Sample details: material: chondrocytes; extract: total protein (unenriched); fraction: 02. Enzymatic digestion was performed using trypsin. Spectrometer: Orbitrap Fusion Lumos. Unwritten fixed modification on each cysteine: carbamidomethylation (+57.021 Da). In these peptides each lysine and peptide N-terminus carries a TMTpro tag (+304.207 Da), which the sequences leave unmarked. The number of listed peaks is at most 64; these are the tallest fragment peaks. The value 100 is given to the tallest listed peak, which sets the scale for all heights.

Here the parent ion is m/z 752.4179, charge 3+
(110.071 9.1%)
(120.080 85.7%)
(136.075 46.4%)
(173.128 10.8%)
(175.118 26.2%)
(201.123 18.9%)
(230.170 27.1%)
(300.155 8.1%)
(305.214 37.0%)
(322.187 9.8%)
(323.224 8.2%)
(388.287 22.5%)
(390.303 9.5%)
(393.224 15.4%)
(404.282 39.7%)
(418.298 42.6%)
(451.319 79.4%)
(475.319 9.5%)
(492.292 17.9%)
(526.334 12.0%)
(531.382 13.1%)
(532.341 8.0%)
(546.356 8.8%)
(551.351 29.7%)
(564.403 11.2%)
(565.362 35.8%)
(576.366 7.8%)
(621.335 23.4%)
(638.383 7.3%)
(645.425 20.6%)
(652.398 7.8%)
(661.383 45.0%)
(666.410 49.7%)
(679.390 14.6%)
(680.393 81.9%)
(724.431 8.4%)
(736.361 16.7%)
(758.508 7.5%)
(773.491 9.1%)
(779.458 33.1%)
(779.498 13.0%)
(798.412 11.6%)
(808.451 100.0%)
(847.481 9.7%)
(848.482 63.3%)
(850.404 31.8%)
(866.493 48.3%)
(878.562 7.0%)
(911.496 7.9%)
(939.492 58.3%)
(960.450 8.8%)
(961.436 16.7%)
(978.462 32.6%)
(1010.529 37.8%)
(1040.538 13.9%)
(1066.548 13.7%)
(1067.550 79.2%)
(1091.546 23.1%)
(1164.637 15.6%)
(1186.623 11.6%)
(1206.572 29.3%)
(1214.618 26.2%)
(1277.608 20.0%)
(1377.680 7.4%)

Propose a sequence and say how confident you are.
LNEFMAGFYVITNK
Assignment confidence: confident, 99%

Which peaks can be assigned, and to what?
120.080: F immonium | 136.075: Y immonium | 305.214: tag ion | 390.303: a1+ | 418.298: b1+ | 451.319: y1+ | 532.341: b2+ | 565.362: y2+ | 661.383: b3+ | 666.410: y3+ | 779.498: y4+ | 808.451: b4+ | 878.562: y5+ | 911.496: a5+ | 939.492: b5+ | 1010.529: b6+ | 1067.550: b7+ | 1186.623: a8+ | 1214.618: b8+ | 1377.680: b9+

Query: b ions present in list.
b1, b2, b3, b4, b5, b6, b7, b8 and b9.

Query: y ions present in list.
y1, y2, y3, y4 and y5.

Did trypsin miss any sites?
None were missed.

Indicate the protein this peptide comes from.
Structural maintenance of chromosomes protein 4 (Smc4, Q8CG47), residues 1130 to 1143.